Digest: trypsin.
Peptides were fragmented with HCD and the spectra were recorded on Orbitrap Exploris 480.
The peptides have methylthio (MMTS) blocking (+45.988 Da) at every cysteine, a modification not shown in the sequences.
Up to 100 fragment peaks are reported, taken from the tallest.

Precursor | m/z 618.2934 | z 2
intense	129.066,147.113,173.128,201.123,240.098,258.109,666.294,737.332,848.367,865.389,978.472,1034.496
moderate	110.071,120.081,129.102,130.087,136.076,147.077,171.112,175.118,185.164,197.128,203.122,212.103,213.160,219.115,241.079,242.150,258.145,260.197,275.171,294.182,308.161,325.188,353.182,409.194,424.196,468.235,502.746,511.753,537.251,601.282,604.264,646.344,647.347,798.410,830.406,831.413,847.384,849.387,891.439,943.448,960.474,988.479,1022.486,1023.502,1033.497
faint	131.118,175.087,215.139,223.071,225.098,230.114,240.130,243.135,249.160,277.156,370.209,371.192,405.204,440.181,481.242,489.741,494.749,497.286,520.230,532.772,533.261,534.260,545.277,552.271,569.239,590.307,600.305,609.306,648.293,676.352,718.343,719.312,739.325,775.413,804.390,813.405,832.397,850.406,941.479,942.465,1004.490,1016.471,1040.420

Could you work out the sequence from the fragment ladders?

Precursor m/z 618.2934 at 2+ works out to 1234.572 Da neutral mass.

With water plus a proton (19.018) as the starting point, the y ladder from the C-terminus reads:
y1 147.113: +128.095 = K
y2 260.197: +113.084 = L/I
y3 409.194: +148.997 = C(+45.99)
y4 537.251: +128.057 = Q
y5 666.294: +129.043 = E
y6 737.332: +71.038 = A
y7 865.389: +128.057 = Q
y8 978.472: +113.083 = L/I
What is left from the last y ion to MH+: 257.11 = a gap that could be A + W, or E + Q

b ladder as read from the N-terminus, with a proton (1.007) as the base:
b2 258.109: +257.102 = a gap that could be A + W, or E + Q
b3 371.192: +113.083 = L/I

So far the sequence reads <257.102>LQAEQCLK, with masses in place of the unread parts. I and L are not distinguished.

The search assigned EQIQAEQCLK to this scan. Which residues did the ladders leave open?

257.102 = EQ (calculated 257.101)
The whole peptide comes to 1234.569 Da, against 1234.572 measured.

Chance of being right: 99%
Matched peaks: 147.11 (y_1 +K) | 260.20 (y_2 +L) | 409.19 (y_3 +C) | 537.25 (y_4 +Q) | 666.29 (y_5 +E) | 737.33 (y_6 +A) | 865.39 (y_7 +Q) | 978.47 (y_8 +I) | 489.74 (y_8^2) | 258.11 (b_2 +EQ) | 371.19 (b_3 +I) | 129.10 (y_1-H2O) | 130.09 (y_1-NH3) | 520.23 (y_4-NH3) | 847.38 (y_7-H2O) | 848.37 (y_7-NH3) | 424.20 (y_7-H2O^2) | 240.10 (b_2-H2O) | 241.08 (b_2-NH3) | 353.18 (b_3-H2O) | 481.24 (b_4-H2O) | 552.27 (b_5-H2O) | 230.11 (a_2) | 242.15 (internal-QI) | 370.21 (internal-QIQ)